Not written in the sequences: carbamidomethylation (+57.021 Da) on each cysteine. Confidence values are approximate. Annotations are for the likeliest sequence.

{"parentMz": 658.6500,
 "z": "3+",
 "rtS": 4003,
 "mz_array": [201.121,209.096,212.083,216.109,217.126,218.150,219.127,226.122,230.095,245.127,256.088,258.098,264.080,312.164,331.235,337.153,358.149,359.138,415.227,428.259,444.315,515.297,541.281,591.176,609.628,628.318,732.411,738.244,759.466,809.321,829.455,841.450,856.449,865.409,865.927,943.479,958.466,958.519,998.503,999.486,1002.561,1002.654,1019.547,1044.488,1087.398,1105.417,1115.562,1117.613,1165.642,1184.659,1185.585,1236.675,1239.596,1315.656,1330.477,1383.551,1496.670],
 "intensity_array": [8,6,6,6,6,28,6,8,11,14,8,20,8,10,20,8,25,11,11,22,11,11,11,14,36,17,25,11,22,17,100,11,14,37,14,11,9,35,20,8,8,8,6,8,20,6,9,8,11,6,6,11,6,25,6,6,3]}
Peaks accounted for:
218.150 → y2
331.235 → y3
444.315 → y4
759.466 → y7
1165.642 → y10
1236.675 → y11
865.409 → y15++
609.628 → y16+++
245.127 → b2
738.244 → b6
1087.398 → b9
201.121 → y2-NH3
Proposed peptide: FPCMSDAYDKDLSILAK
Posterior probability: 99%
Alternative assignments: none
PTMs: only the fixed ones; Theoretical neutral mass: 1972.9274 Da; Error: +0.4 ppm; Intensity explained: 28%; Backbone bonds with an ion: 9 of 16

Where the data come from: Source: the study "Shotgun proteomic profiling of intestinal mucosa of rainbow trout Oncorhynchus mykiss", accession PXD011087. The sample derives from Oncorhynchus mykiss. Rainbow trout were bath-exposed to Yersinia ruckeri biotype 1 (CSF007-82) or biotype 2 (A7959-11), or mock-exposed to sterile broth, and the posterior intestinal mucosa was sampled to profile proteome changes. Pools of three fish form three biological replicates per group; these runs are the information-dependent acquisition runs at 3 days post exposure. The sample: material: posterior intestinal mucosa; treatment: Yersinia ruckeri biotype 1 (CSF007-82) bath exposure; time: 3 days post exposure; extract: FASP tryptic digest. Cleaved with trypsin. MS/MS acquired on TripleTOF 5600.